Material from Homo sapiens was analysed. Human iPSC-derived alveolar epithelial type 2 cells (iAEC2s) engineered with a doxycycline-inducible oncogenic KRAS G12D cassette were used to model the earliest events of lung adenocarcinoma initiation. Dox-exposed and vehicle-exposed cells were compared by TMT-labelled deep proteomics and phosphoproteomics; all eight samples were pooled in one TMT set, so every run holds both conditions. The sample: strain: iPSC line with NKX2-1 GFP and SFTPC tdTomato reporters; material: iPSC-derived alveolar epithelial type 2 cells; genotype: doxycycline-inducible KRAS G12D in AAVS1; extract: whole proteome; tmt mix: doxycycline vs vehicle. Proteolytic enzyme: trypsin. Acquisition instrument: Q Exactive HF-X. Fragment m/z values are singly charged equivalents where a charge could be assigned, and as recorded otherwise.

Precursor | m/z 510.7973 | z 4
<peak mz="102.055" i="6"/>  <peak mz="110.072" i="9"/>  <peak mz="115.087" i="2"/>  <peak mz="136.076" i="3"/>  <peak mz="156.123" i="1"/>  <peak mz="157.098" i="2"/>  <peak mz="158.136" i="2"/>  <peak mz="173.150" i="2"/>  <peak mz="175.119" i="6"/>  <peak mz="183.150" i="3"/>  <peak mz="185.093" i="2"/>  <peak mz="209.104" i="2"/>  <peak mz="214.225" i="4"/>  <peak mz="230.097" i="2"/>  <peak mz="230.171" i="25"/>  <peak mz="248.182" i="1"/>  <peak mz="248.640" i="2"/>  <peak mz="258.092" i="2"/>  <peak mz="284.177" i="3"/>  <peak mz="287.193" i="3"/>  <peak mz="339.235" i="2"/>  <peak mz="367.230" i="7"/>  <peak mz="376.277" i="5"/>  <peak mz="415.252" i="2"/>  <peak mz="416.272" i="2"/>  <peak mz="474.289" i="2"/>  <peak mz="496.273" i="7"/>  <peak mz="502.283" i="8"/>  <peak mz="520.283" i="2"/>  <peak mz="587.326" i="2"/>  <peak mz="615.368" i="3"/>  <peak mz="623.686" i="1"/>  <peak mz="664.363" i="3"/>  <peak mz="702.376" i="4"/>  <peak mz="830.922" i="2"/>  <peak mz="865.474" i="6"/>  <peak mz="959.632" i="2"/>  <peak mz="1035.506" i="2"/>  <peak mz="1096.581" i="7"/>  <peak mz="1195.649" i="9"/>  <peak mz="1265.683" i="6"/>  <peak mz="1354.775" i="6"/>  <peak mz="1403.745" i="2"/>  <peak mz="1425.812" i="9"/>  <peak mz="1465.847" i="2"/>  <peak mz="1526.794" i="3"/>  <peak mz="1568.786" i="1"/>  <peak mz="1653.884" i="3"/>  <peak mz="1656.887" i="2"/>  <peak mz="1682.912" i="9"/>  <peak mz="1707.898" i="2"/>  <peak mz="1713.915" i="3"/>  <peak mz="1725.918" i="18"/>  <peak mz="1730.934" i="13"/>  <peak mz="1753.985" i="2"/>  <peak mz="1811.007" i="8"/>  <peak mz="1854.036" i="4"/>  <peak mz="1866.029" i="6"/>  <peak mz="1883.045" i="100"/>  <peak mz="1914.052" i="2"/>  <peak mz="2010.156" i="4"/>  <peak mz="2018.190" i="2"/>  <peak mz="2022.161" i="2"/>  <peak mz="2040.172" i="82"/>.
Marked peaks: parent at 2040.172, whole tag at 230.171, imm(H) at 110.072, y11 at 1425.812, b4 at 502.283, y1 at 376.277, b5 at 615.368, a4 at 474.289, b3 at 415.252
Proposed sequence: (tmt)-AGGSIQATIQNVHSAK(tmt) (prob. 0.60)